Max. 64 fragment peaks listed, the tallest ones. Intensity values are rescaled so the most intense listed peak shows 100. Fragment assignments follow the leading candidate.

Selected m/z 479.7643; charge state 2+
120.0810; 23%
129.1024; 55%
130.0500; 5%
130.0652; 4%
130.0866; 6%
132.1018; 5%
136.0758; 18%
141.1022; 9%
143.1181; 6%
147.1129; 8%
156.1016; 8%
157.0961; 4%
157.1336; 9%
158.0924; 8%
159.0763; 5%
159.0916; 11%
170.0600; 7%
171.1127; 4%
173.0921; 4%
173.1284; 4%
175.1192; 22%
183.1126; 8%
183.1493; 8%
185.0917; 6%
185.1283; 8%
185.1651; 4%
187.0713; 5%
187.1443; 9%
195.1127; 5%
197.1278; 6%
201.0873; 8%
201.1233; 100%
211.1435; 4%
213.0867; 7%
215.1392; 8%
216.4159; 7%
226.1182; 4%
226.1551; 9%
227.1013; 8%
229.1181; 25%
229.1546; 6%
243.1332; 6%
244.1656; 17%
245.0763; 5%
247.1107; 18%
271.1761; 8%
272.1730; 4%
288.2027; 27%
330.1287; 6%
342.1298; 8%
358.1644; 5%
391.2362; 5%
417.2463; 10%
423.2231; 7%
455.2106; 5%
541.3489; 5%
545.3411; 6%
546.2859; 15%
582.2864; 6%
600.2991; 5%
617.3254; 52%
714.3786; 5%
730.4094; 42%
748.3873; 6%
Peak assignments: y1 = 175.1192; y2 = 288.2027; y3 = 417.2463; y4 = 546.2859; y5 = 617.3254; y6 = 730.4094; b2 = 229.1181; y1-NH3 = 158.0924; y2-NH3 = 271.1761; y5-NH3 = 600.2991; a2 = 201.1233; int(IA-CO) = 157.1336; int(AE-CO) = 173.0921; int(IA) = 185.1283; int(AE) = 201.0873; int(EL-CO) = 215.1392; int(EL) = 243.1332; int(AEE) = 330.1287
Leading candidate: DIIAEELR [very high]
PTMs: none; Matched intensity: 49%; Protein: Obg-like ATPase 1 (AA0117_g406, A0A177DR45); Observed mass: 957.514 Da; Cleavage: one end was not made by the enzyme

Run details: Sample conditions: organism: Alternaria alternata; material: resting conidia. Protein cleavage by trypsin. Note that the instrument was Q Exactive.